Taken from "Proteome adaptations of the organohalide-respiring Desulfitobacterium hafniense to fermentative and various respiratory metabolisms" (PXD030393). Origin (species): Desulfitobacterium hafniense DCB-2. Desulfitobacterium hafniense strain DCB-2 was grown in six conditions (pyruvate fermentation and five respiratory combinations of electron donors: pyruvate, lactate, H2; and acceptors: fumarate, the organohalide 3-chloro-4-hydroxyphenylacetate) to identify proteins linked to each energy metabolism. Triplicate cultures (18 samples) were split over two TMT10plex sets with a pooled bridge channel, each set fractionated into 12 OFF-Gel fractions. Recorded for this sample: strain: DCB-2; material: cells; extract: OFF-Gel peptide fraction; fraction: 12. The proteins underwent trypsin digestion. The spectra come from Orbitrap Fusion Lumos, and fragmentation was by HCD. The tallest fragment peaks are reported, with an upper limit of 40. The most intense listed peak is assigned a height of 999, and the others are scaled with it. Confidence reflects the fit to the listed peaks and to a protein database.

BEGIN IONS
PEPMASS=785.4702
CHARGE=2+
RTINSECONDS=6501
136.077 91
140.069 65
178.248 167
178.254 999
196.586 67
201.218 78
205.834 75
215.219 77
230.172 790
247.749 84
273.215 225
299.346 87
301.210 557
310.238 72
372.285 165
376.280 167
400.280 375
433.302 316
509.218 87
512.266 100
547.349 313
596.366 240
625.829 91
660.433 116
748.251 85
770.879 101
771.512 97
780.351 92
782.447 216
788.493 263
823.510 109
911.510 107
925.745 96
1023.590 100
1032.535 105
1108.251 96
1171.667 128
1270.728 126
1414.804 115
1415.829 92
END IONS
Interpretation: [TMT6plex]-AVFLQWYGK[TMT6plex]
Certainty: almost certain
Chemical formula: C72[13C]8H118N14[15N]2O16
Error: +8.8 ppm
Share of listed intensity explained: 54%
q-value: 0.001
Matched peaks:
- tag ion, 230.17
- b1, 301.21
- b2, 400.28
- y2, 433.30
- b3, 547.35
- b5, 788.49
- y3, 596.37
- a1, 273.22
- y4, 782.45
- y1, 376.28
- a2, 372.29
- b4, 660.43
- y6, 1023.59
- immonium Y, 136.08